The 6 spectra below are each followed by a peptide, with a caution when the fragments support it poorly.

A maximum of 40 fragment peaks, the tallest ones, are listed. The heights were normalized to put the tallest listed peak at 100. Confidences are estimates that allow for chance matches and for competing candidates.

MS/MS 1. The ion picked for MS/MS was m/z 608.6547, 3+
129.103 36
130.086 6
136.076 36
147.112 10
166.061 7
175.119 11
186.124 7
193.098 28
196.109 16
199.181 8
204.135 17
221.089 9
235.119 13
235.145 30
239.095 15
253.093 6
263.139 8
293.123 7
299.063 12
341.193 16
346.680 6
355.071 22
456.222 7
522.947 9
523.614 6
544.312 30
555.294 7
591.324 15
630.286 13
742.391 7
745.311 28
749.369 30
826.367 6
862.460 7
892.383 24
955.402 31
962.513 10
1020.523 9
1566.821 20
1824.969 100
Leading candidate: TK(+27.99)PHVNVGTIGHVDHGK - 30%; else (+27.99)-TKPHVNVGTIGHVDHGK - 30%; else T(+27.99)KPHVNVGTIGHVDHGK - 25%
Matched peaks (first sequence): [(129.10, "y1-H2O"), (749.37, "y7"), (1566.82, "y15"), (204.14, "y2"), (341.19, "y3"), (591.32, "b5"), (147.11, "y1"), (962.51, "b9"), (1020.52, "y10"), (522.95, "y15+++"), (186.12, "y2-H2O"), (456.22, "y4"), (742.39, "b14++"), (862.46, "y8"), (555.29, "y5"), (346.68, "y6++"), (130.09, "y1-NH3")]

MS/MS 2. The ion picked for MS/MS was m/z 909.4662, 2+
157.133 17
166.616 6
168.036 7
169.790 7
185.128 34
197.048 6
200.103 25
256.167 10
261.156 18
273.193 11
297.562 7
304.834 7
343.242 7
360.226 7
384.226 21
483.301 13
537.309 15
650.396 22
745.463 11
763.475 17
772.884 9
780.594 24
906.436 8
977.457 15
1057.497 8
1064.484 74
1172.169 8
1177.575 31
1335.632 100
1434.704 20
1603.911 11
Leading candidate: no confident match

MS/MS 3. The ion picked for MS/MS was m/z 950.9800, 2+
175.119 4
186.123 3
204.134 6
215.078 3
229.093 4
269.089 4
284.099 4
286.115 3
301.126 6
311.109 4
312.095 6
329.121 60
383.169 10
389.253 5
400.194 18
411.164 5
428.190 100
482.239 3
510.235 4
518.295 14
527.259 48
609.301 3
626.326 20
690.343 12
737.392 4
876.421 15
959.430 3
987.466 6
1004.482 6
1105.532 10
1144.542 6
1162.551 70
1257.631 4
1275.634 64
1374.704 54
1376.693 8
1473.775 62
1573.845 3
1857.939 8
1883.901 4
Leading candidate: (+43.01)-GNNVVVLGTQWGDEGKGK - 70%
Matched peaks: [(428.19, "b4"), (1162.55, "y11"), (1275.63, "y12"), (1473.78, "y14"), (329.12, "b3"), (1374.70, "y13"), (527.26, "b5"), (626.33, "b6"), (400.19, "a4"), (876.42, "y8"), (518.30, "y5"), (690.34, "y7"), (1105.53, "y10"), (1004.48, "y9"), (312.10, "b3-NH3"), (1144.54, "y11-H2O"), (301.13, "a3"), (204.13, "y2"), (411.16, "b4-NH3"), (389.25, "y4"), (229.09, "internal NN"), (737.39, "y14++"), (311.11, "b3-H2O"), (510.24, "b5-NH3"), (1257.63, "y12-H2O"), (609.30, "b6-NH3"), (186.12, "y2-H2O"), (215.08, "b2")]

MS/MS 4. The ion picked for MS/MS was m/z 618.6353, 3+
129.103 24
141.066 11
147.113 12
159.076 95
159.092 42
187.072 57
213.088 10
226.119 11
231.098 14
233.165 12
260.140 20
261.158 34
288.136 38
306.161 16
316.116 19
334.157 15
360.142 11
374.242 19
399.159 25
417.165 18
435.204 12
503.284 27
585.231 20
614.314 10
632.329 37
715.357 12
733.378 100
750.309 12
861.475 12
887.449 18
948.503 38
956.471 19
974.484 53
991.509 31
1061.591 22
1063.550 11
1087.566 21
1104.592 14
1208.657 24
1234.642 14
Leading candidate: DAETWFLSK(+43.01)TEELNK - 90%
Modified residues: carbamylation on K9; Bond coverage: 11 of 14; Taxon: Homo sapiens
Matched peaks: [(733.38, "y6"), (159.08, "a2"), (187.07, "b2"), (974.48, "y8-NH3"), (159.09, "imm W"), (288.14, "internal TW"), (632.33, "y5"), (261.16, "y2"), (991.51, "y8"), (503.28, "y4"), (129.10, "y1-H2O"), (1087.57, "y9-NH3"), (585.23, "b5-H2O"), (260.14, "internal TW-CO"), (374.24, "y3"), (316.12, "b3"), (887.45, "y7-NH3"), (417.17, "b4"), (306.16, "internal WF-CO"), (334.16, "internal WF"), (1234.64, "y10-NH3"), (231.10, "internal ET"), (1104.59, "y9"), (435.20, "internal TWF"), (750.31, "b6"), (147.11, "y1"), (360.14, "internal TEE"), (614.31, "y5-H2O"), (213.09, "internal ET-H2O")]

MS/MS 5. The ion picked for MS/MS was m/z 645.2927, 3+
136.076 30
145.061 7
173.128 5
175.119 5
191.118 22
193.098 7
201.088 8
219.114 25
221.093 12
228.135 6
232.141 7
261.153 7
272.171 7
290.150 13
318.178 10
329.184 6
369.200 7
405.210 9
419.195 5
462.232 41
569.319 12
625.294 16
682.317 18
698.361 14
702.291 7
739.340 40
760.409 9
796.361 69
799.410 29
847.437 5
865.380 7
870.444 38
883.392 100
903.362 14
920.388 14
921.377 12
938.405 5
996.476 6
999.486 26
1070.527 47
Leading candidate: YGSGGGSK(+43.01)GGSISGGGYGSGGGK - 35%
Matched peaks: [(883.39, "y11"), (796.36, "y10"), (462.23, "y6"), (739.34, "y9"), (136.08, "imm Y"), (682.32, "y8"), (625.29, "y7"), (920.39, "b11-H2O"), (221.09, "b2"), (921.38, "b11-NH3"), (318.18, "y4"), (405.21, "y5"), (145.06, "internal GS"), (865.38, "y11-H2O"), (193.10, "a2"), (996.48, "y12"), (938.41, "b11")]

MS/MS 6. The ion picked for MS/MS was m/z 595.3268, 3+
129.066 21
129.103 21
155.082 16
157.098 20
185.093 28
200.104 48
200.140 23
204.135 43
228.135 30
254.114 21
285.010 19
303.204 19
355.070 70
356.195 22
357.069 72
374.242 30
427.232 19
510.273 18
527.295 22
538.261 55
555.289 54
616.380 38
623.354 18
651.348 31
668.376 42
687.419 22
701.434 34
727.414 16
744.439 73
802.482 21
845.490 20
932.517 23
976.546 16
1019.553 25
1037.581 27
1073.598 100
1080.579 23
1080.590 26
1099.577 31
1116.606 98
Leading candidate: GAAQNIIPSSTGAAK(+43.01)AVGK - 90%
Modified residues: carbamylation on K15; Bond coverage: 13 of 18
Matched peaks: [(1116.61, "y12"), (744.44, "y8"), (538.26, "b6-NH3"), (555.29, "b6"), (200.10, "b3"), (204.14, "y2"), (668.38, "b7"), (616.38, "y6"), (1099.58, "y12-NH3"), (651.35, "b7-NH3"), (228.14, "internal NI"), (374.24, "y4"), (185.09, "internal PS"), (1019.55, "y11"), (200.14, "internal NI-CO"), (932.52, "y10"), (687.42, "y7"), (356.20, "internal QNI"), (527.30, "a6"), (129.10, "y1-H2O"), (129.07, "b2"), (157.10, "internal VG"), (845.49, "y9"), (427.23, "internal AQNI"), (303.20, "y3"), (727.41, "y8-NH3")]

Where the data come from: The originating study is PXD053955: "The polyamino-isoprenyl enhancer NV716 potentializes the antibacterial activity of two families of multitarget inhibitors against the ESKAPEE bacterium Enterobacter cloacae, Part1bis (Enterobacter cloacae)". The sample is from Enterobacter cloacae. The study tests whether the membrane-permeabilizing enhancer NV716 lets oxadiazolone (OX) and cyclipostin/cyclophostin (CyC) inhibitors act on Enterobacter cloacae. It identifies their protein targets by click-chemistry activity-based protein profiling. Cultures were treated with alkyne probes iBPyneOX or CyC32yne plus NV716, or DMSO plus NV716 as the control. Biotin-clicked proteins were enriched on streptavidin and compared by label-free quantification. Proteins were subjected to digestion with trypsin. Acquisition instrument: Q Exactive Plus. These are deconvoluted peaks, so an ion of higher charge, the precursor included, can appear at its 1+ m/z.